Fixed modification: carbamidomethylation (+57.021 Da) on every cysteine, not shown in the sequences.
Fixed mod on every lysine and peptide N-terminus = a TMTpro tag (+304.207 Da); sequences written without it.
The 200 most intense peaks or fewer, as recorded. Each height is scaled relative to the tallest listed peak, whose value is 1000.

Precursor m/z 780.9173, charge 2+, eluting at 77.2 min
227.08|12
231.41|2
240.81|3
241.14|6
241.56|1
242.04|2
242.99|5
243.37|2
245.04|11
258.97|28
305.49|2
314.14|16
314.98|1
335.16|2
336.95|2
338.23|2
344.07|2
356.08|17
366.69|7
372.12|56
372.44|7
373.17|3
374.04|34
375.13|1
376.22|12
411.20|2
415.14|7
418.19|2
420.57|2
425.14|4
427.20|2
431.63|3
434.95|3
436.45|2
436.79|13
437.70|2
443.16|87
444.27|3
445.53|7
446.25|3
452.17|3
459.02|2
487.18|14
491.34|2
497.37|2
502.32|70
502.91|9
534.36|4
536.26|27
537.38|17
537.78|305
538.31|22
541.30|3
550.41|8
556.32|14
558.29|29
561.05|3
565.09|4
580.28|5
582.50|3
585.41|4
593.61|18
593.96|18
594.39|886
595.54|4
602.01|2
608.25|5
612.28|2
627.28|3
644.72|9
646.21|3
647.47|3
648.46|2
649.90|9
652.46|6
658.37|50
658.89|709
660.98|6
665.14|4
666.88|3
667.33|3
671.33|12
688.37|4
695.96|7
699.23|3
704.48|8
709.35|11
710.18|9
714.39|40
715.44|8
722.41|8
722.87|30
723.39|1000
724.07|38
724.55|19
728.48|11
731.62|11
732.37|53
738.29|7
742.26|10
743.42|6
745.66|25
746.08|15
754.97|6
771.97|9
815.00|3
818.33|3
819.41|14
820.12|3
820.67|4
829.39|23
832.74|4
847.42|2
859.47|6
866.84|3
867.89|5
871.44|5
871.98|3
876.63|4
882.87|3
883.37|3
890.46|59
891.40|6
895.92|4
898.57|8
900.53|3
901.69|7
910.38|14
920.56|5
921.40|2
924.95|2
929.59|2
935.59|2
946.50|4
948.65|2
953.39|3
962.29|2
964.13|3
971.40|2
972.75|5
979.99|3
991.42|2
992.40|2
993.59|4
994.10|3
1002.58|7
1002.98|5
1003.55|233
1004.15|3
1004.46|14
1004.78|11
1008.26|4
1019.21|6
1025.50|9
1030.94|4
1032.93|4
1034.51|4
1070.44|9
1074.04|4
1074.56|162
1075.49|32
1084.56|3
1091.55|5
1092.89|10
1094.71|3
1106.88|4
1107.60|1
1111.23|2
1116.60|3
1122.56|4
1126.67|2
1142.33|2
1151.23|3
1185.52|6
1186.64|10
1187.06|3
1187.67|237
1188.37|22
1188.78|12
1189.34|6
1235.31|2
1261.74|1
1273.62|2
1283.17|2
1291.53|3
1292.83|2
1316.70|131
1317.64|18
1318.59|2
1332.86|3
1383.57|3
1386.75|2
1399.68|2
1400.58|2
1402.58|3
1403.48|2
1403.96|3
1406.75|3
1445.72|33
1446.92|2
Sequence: ACPVSAIAIEEP, probability 0.99
PTMs: only the fixed ones
Formula: C62[13C]7H114N14[15N]2O22S
Error: +0.7 ppm
Share of listed intensity explained: 21%
Bond coverage: 8 of 11
Protein match: Ferredoxin (KY5_6368c, A0A291QIP7)
Residues: 53-64
Protein's organism: Streptomyces formicae
Observed mass: 1559.820 Da
Order taken from the database: A1-C2, P3-V4, S5-A6
Matched peaks: y3+ 374.04, y3+ M+1 375.13, b2+ 536.26, y5+ 558.29, b4-H2O+ 714.39, b4-H2O+ M+1 715.44, b4+ 732.37, y8+ 829.39, b6+ 890.46, b6+ M+1 891.40, b7+ 1003.55, b8+ 1074.56, b8+ M+1 1075.49, b9+ 1187.67, b10+ 1316.70, b10+ M+1 1317.64, b11+ 1445.72, b11+ M+1 1446.92

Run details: In terms of species, the sample is from Streptomyces formicae. Sample details: material: whole-cell biomass; medium: SFM agar; time: 5 days growth. The digestion used trypsin. MS instrument: Orbitrap Eclipse | fragmentation: CID. Fragment tolerance: 0.5 m/z.